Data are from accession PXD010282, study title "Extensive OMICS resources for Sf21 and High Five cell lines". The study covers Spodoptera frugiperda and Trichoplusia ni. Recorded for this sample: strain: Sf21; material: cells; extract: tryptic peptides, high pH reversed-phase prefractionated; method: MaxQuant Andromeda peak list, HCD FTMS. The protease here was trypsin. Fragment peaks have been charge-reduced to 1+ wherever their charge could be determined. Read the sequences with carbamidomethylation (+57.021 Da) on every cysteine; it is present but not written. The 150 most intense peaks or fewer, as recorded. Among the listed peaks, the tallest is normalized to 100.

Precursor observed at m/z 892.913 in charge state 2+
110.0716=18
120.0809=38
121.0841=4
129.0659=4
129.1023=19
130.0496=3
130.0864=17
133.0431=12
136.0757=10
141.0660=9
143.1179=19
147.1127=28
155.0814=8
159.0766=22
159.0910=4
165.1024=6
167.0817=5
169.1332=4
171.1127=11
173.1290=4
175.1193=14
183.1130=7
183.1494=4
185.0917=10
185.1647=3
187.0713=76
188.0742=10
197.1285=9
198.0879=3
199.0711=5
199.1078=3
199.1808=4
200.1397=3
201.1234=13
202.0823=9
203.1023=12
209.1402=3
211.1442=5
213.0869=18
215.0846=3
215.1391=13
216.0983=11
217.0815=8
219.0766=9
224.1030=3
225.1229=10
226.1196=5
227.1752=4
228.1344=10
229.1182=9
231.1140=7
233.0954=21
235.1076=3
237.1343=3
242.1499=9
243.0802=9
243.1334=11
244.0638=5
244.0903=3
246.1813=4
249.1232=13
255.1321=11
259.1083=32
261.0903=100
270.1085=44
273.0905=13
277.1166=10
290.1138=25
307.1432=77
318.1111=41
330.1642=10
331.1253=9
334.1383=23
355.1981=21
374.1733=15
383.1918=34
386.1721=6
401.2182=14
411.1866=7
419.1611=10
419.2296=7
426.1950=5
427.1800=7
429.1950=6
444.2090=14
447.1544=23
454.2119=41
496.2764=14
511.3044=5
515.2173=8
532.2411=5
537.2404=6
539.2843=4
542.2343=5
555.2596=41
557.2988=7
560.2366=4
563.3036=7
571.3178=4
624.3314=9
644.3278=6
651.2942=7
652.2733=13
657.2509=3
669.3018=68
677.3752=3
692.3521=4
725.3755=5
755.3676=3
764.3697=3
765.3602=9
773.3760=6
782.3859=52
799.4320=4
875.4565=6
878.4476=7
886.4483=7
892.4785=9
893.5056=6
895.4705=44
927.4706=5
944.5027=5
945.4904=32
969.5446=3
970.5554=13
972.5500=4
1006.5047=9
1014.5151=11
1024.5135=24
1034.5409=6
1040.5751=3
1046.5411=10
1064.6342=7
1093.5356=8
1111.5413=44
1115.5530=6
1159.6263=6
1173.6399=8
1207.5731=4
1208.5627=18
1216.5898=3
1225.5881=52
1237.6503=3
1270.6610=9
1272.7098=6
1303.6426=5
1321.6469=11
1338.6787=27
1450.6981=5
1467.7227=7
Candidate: GEMELNSELLNTFCK
Conf.: very high
Modified residues: only the fixed ones; Calculated monoisotopic mass: 1783.8121 Da; Share of listed intensity explained: 61%; From protein: E1 ubiquitin-activating enzyme (LOC118269427, A0A2H1X2R9); Position in protein: 364-378; Species: Spodoptera frugiperda; Neutral mass: 1783.811 Da; Order not shown by the fragments: G1-E2
Peak annotations:
m/z 147.1127: y1 +K
m/z 307.1432: y2 +C
m/z 454.2119: y3 +F
m/z 555.2596: y4 +T
m/z 669.3018: y5 +N
m/z 782.3859: y6 +L
m/z 895.4705: y7 +L
m/z 1024.5135: y8 +E
m/z 1111.5413: y9 +S
m/z 1225.5881: y10 +N
m/z 1338.6787: y11 +L
m/z 1467.7227: y12 +E
m/z 187.0713: b2 +GE
m/z 318.1111: b3 +M
m/z 447.1544: b4 +E
m/z 560.2366: b5 +L
m/z 129.1023: y1-H2O
m/z 130.0864: y1-NH3
m/z 651.2942: y5-H2O
m/z 652.2733: y5-NH3
m/z 764.3697: y6-H2O
m/z 765.3602: y6-NH3
m/z 878.4476: y7-NH3
m/z 1006.5047: y8-H2O
m/z 1093.5356: y9-H2O
m/z 1207.5731: y10-H2O
m/z 1208.5627: y10-NH3
m/z 1321.6469: y11-NH3
m/z 1450.6981: y12-NH3
m/z 657.2509: b6-NH3
m/z 159.0766: a2
m/z 290.1138: a3
m/z 419.1611: a4
m/z 532.2411: a5
m/z 198.0879: int. NT-H2O
m/z 199.0711: int. SE-H2O
m/z 199.1808: int. LL-CO
m/z 200.1397: int. LN-CO
m/z 202.0823: int. NS
m/z 215.1391: int. EL-CO
m/z 216.0983: int. NT
m/z 217.0815: int. SE
m/z 225.1229: int. EL-H2O
m/z 227.1752: int. LL
m/z 228.1344: int. LN
m/z 231.1140: int. TF-H2O
m/z 233.0954: int. EM-CO
m/z 243.0802: int. EM-H2O
m/z 243.1334: int. EL
m/z 249.1232: int. TF
m/z 261.0903: int. EM
m/z 330.1642: int. SEL
m/z 331.1253: int. NSE
m/z 374.1733: int. MEL
m/z 444.2090: int. ELNS
m/z 120.0809: imm F
m/z 133.0431: imm C(cam)
m/z 121.0841: imm F iso1
m/z 188.0742: b2 iso1